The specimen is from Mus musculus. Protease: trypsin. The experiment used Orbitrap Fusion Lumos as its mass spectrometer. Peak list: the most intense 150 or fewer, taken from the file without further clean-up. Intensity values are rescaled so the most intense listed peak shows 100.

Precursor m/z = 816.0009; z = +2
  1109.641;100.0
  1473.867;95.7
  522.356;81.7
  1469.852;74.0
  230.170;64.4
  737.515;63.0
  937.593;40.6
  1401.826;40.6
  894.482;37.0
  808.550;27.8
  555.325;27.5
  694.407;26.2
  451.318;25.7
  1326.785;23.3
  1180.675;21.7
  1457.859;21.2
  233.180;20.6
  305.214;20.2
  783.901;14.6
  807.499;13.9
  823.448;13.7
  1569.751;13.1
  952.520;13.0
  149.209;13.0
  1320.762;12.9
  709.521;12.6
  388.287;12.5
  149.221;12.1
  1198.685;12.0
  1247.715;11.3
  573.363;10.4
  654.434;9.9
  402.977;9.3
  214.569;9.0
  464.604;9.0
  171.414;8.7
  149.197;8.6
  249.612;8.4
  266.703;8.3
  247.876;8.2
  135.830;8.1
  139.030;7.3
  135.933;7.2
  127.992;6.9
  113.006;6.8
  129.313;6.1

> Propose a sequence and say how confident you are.
[TMTpro]-K[TMTpro]AEGDAK[TMTpro] (prob. 0.95)

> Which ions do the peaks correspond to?
305.214 (tag ion) | 451.318 (y1) | 522.356 (y2) | 555.325 (b5 2+) | 694.407 (y4) | 709.521 (a1) | 737.515 (b1) | 808.550 (b2) | 823.448 (y5) | 894.482 (y6) | 937.593 (b3) | 1109.641 (b5) | 1180.675 (b6)